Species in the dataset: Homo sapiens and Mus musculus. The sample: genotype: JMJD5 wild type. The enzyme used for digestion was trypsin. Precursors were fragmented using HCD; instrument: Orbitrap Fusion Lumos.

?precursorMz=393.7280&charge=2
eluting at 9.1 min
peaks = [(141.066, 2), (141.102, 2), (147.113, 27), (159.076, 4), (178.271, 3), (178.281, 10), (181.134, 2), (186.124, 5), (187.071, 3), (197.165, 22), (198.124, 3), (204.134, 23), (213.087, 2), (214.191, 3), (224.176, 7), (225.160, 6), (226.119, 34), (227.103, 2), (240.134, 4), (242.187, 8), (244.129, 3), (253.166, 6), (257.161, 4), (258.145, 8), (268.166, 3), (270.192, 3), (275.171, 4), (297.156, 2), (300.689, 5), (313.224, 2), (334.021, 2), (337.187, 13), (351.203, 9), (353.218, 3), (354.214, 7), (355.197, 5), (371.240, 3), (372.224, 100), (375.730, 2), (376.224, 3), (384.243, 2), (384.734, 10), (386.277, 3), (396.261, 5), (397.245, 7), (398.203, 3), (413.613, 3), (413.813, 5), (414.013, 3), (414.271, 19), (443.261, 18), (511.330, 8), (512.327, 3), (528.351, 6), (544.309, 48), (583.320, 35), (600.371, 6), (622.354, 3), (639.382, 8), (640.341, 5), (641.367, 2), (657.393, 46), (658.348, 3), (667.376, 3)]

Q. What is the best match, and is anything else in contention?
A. IRTPDGK
How sure: highly likely, 95%

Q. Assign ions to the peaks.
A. y_1 (147.113), y_2 (204.134), y_6++ (337.187), b_2 (270.192), b_3 (371.240), b_5 (583.320), b_6 (640.341), y_2-H2O (186.124), y_4-H2O (398.203), b_2-NH3 (253.166), b_3-NH3 (354.214)
Further peaks fit a co-eluting peptide: KLTAPQK [z=2] - b_2 (242.187), y_2 (275.171), y_3 (372.224), b_4 (414.271), y_4 (443.261), y_5 (544.309), b_6 (639.382), y_6 (657.393)